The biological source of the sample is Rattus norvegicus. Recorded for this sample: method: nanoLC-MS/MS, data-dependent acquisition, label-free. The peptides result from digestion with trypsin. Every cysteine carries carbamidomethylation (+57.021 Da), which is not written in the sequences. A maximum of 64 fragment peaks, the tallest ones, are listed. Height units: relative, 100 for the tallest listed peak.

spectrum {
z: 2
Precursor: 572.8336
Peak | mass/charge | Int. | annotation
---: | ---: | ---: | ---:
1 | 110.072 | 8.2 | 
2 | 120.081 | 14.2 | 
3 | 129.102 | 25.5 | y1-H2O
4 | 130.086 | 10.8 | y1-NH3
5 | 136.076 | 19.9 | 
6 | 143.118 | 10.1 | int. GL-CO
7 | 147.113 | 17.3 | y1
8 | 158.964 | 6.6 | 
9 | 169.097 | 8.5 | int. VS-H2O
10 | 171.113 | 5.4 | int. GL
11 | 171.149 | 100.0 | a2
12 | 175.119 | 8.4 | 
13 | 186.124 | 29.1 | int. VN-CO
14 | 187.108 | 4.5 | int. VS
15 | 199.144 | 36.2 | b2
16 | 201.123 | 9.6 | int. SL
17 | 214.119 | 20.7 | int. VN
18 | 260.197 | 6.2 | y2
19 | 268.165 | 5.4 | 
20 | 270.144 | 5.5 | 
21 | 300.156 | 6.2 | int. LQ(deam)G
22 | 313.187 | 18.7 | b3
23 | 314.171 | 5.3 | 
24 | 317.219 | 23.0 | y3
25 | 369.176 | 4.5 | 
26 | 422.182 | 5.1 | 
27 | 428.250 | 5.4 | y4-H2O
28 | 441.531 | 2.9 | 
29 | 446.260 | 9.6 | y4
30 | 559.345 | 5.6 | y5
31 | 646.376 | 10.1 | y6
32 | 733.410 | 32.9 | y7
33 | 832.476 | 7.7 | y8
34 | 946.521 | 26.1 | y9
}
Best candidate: VVNVSSLQ(deam)GLK (near certain)
Elemental formula: C50H89N13O17 | Precursor mass error: +2.4 ppm | Explained intensity: 83% | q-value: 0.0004 | Source protein: Carbonyl reductase [NADPH] 3 (Cbr3, B2GV72) | Order taken from the database: none